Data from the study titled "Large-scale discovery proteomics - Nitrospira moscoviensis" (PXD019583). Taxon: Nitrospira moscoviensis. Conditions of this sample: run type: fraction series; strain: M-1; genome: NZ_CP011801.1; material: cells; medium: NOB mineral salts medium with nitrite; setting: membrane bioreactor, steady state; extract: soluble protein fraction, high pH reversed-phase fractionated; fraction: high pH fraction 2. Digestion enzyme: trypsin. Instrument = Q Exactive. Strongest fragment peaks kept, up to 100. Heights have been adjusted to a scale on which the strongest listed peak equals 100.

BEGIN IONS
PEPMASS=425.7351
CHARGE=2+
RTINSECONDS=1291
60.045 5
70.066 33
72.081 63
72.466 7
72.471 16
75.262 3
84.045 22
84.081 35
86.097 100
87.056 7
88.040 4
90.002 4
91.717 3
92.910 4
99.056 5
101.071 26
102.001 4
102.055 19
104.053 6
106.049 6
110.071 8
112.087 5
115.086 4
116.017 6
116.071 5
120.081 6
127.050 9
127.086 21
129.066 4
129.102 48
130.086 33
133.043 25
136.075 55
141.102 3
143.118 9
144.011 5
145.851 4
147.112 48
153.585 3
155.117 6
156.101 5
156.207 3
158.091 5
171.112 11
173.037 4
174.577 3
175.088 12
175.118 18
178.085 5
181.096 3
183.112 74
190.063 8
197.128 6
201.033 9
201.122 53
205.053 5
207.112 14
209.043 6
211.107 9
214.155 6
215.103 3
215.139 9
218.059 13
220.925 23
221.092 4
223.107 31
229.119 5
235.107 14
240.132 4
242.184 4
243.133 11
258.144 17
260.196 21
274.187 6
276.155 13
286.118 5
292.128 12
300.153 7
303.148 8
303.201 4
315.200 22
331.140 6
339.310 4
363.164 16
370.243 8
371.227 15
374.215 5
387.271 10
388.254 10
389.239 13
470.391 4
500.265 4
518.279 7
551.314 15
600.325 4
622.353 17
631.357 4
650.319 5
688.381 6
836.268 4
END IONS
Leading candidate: EVAYQIK
Confidence: 99%
Mods: none
Molecular formula: C39H63N9O12
Theoretical neutral mass: 849.4596 Da
Precursor error: -4.7 ppm
Matched intensity: 47%
Bonds covered: 5 of 6
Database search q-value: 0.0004
Organism: Nitrospira moscoviensis
Precursor neutral mass: 849.456 Da
Order not shown by the fragments: E1-V2
Identified fragments: immonium L/I 86.097, immonium V 72.081, immonium Y 136.075, a2 201.122, y1-H2O 129.102, y1 147.112, immonium K-NH3 84.081, y1-NH3 130.086, immonium Q 101.071, immonium E-H2O 84.045, y2 260.196, a1 102.055, y5 622.353, AYQ internal 363.164, y3-NH3 371.227, y4 551.314, y3 388.254, b2-H2O 211.107, y3-H2O 370.243, b3 300.153, b2 229.119, y2-H2O 242.184